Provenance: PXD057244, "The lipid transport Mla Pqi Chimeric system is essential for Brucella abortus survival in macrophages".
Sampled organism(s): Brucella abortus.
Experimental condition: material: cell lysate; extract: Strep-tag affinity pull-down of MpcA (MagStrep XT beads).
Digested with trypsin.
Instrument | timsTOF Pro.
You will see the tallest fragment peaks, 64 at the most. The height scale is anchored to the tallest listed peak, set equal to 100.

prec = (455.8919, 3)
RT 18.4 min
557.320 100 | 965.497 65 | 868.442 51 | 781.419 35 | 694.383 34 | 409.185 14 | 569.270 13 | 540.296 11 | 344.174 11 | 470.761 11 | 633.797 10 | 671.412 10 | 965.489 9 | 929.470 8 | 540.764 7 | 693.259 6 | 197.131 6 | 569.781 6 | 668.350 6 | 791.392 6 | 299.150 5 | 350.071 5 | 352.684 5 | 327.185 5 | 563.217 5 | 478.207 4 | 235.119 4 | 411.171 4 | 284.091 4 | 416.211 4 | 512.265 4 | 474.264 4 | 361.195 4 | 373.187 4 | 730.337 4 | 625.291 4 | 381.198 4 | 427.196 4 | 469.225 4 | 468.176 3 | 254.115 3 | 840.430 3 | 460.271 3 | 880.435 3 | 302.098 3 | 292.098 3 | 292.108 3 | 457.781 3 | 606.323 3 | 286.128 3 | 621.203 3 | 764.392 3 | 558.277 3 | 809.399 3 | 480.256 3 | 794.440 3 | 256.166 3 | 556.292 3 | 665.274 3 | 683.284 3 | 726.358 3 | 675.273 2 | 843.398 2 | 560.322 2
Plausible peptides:
  VEGDPSSHPVWR: 0.99
Mods: none
Error: +4.8 ppm
Matched intensity: 66%
Bonds covered: 10 of 11
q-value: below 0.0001
From protein: PyrC-1, dihydroorotase, multifunctional complex type protein (pyrC-1, Q57E74)
Location: 196-207
Taxon: Brucella abortus
Observed mass: 1364.654 Da
Stretches of unproven order: W11-R12
Labelled peaks:
ion	m/z
y2	361.195
y3	460.271
y4	557.320
y5	694.383
y6	781.419
y7	868.442
y8	965.497
y9^2	540.764
y10^2	569.270
y11^2	633.797
y2-17	344.174
y4-17	540.296
y6-17	764.392
y11-17^2	625.291
int(PV)	197.131
int(HP)	235.119
int(EGD)	302.098
int(PSSH)	409.185